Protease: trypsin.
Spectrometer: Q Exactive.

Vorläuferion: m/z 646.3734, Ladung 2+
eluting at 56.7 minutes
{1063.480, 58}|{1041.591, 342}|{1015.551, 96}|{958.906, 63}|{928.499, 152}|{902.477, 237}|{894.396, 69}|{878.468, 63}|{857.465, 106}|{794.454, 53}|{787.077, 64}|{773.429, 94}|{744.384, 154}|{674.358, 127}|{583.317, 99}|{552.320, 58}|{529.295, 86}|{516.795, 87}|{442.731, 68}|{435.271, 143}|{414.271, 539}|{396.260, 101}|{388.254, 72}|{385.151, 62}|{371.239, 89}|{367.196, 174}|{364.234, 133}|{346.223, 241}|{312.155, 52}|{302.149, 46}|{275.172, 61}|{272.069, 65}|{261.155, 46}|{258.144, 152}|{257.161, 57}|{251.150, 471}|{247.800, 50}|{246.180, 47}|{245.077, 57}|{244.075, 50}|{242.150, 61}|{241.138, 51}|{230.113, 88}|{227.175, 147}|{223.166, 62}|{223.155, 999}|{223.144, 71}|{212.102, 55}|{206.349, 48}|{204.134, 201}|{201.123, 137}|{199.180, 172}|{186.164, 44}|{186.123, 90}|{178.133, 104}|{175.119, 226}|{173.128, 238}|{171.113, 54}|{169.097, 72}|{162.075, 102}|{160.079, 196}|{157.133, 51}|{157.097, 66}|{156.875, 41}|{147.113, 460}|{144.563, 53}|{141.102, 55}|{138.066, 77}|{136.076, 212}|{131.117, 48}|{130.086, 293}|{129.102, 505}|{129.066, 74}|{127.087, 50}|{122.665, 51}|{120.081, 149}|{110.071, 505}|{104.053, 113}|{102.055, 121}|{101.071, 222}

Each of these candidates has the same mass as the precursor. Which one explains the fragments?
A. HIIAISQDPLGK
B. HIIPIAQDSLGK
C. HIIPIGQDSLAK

It is A, HIIAISQDPLGK. b and y ions matched to peaks: 12 for A, 6 for B and 5 for C.

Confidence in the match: 99%
Ions assigned:
223.155	a2
414.271	y4
110.071	imm. H
129.102	y1-H2O
251.150	b2
147.113	y1
1041.591	y10
130.086	y1-NH3
346.223	b3-H2O
173.128	IS-CO internal
101.071	imm. Q
204.134	y2
199.180	II-CO internal
744.384	y7
928.499	y9
227.175	II internal
435.271	b4
201.123	IS internal
364.234	b3
857.465	y8
396.260	y4-H2O
186.123	y2-H2O
529.295	y5
878.468	b8
171.113	LG internal